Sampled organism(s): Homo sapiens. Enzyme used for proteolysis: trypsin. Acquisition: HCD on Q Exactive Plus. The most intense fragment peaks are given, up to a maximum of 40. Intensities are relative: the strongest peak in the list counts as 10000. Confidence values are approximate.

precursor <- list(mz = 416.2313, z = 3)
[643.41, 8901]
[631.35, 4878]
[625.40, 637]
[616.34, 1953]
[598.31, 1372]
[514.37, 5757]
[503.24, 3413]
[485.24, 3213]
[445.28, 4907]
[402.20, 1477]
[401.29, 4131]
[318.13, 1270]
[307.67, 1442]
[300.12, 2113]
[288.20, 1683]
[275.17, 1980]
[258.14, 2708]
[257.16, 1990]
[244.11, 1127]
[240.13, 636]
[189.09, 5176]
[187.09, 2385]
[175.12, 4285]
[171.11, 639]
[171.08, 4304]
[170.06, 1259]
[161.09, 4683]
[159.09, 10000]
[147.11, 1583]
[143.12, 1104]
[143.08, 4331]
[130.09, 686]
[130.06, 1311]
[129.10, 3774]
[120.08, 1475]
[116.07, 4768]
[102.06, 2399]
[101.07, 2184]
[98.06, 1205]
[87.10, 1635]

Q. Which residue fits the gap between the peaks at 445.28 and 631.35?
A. The match is tryptophan (W): gap 186.07, residue mass 186.08.

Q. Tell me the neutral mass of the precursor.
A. By the relation M = (m/z − 1.00728) × 3, M is 1245.672 Da.

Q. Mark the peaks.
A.
147.11 → y1 +K
275.17 → y2 +Q
445.28 → y4 +GI
631.35 → y5 +W
402.20 → b4
503.24 → b5 +T
129.10 → y1-H2O
130.09 → y1-NH3
257.16 → y2-H2O
258.14 → y2-NH3
307.67 → y5-NH3++
485.24 → b5-H2O
598.31 → b6-H2O
101.07 → imm Q
159.09 → imm W

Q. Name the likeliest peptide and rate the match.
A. KSADTLWGIQK, 99%

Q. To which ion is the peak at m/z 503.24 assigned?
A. The m/z 503.24 peak is b5, meaning the first 5 residues (KSADT), charge 1+.